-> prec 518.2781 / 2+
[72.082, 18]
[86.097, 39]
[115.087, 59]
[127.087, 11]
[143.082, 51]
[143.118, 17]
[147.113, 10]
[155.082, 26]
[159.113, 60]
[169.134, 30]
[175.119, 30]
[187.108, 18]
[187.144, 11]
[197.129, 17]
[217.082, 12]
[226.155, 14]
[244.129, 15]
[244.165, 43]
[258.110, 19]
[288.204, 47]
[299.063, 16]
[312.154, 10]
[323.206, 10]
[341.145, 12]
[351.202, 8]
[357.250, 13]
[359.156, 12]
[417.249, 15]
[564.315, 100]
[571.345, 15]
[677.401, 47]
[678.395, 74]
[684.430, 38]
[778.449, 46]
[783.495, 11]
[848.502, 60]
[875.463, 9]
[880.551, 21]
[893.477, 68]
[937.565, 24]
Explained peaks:
y1	175.12
y2	288.20
y3	417.25
y4	564.32
y5	677.40
y6	778.45
y7	893.48
b2	143.08
b3	258.11
b4	359.16
y7-18	875.46
b4-18	341.15
a2	115.09
int DT	217.08
imm(L/I)	86.10
Proposed sequence: AADTLFEIR [0.99]
Chemical formula: C46H74N12O15
Monoisotopic mass: 1034.5397 Da
Intensity explained: 49%
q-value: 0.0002
From protein: Dolichyl-phosphate-mannose--protein mannosyltransferase (SMACR_08483, A0A8S8ZXY6)
Protein's organism: Sordaria macrospora
Observed mass: 1034.542 Da
Order not shown by the fragments: none

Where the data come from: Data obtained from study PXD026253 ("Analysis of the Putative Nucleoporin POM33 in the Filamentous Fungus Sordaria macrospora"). In terms of species, the sample is from Sordaria macrospora. Sample conditions: material: mycelium; medium: biomalt maize medium (BMM), liquid; time: 3 days growth; extract: anti-TagRFP-T pulldown, in-gel tryptic digest. The peptides come from proteins digested with trypsin. Note that the instrument was Q Exactive HF. Multiply charged fragments may be listed at their singly charged m/z, since the data were charge-deconvoluted.